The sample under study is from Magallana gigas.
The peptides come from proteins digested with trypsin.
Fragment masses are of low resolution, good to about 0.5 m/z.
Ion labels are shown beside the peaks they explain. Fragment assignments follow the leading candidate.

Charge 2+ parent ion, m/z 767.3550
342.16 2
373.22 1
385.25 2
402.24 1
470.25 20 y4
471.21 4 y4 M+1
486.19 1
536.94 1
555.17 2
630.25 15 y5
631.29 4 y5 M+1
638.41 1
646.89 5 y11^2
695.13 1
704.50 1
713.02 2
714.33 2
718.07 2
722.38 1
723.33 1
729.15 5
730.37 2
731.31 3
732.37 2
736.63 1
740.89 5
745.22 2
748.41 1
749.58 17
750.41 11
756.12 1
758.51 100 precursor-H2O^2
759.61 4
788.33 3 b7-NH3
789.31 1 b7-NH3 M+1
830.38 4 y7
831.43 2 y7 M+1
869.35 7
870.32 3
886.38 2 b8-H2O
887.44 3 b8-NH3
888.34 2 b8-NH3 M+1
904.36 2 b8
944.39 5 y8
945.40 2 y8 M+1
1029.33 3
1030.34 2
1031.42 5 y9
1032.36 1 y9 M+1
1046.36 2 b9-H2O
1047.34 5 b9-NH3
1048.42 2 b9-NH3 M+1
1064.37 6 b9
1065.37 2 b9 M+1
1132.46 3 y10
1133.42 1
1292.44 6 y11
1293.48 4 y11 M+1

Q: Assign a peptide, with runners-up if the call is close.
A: QIC(cam)TSNTVC(cam)PPEK
Match probability: 0.99
Next best: none